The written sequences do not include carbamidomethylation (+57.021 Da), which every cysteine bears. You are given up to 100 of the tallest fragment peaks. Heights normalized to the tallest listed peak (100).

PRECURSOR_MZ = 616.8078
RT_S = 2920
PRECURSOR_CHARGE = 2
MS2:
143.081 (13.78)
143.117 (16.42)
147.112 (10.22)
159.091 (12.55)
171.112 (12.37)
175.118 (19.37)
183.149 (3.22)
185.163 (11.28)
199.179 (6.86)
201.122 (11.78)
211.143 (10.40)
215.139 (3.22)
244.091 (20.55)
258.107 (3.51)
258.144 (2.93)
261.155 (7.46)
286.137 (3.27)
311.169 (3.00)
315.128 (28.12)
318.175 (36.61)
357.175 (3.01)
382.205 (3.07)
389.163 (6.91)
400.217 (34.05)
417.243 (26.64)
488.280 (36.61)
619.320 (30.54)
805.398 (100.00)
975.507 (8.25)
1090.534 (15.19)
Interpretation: AADGIWMAVGNK, 99%
Modified residues: none
Error: -0.7 ppm
Bonds covered: 10 of 11
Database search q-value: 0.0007
Annotation: 805.40 [y(7)], 318.18 [y(3)], 488.28 [y(5)], 400.22 [y(4)-NH3], 619.32 [y(6)], 315.13 [b(4)], 417.24 [y(4)], 244.09 [ADG internal], 143.12 [GI-CO internal], 1090.53 [y(10)], 143.08 [b(2)], 159.09 [imm(W)], 171.11 [GI internal], 147.11 [y(1)], 975.51 [y(9)], 261.16 [y(2)], 389.16 [WMA internal], 258.11 [b(3)], 286.14 [DGI internal], 357.18 [ADGI internal]

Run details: Proteolysis was carried out with trypsin. The mass spectrometer used for acquisition was Q Exactive.